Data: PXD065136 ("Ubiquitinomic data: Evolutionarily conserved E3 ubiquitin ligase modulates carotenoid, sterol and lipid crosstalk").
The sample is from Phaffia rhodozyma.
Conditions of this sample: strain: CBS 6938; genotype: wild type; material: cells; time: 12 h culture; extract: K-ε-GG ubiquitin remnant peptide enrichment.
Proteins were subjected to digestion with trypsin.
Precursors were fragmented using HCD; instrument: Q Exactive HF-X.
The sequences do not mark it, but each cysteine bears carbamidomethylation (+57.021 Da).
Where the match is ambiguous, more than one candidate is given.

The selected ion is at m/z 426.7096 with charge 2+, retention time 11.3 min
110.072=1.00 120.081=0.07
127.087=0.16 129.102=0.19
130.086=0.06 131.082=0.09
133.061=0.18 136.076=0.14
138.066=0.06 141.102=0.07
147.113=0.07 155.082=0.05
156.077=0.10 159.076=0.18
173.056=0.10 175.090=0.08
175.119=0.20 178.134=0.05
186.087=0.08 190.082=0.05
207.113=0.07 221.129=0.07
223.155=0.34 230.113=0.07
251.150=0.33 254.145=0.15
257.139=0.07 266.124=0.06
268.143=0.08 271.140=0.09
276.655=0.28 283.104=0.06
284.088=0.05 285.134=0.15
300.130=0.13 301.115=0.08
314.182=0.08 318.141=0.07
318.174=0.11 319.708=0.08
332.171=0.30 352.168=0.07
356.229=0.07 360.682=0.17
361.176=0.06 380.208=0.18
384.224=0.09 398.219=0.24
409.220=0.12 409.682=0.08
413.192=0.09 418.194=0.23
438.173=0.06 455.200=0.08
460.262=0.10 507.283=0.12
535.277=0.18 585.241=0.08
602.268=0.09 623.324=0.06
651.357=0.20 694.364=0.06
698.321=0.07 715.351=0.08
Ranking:
1) HLFHQGN	high
Modifications: none | Precursor error: +1.0 ppm | Matched intensity: 59% | Cleavages seen: 6 of 6 | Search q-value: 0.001 | Protein: Coatomer subunit epsilon (A0A0F7SEH7) | Neutral mass: 851.405 Da | Cleavage: one end was not made by the enzyme | Residues whose order the peaks leave open: none
Explained peaks:
110.072: imm H
120.081: imm F
133.061: y1
173.056: y2-NH3
186.087: QG internal
190.082: y2
223.155: a2
251.150: b2
257.139: FH-CO internal
266.124: HQ internal
268.143: b4^2
285.134: FH internal
300.130: y3-H2O
301.115: y3-NH3
318.141: y3
332.171: b5^2
352.168: b6-NH3^2
360.682: b6^2
380.208: b3-H2O
398.219: b3
413.192: FHQ internal
418.194: parent-NH3^2
438.173: y4-NH3
455.200: y4
507.283: a4
535.277: b4
585.241: y5-NH3
602.268: y5
698.321: y6-NH3
715.351: y6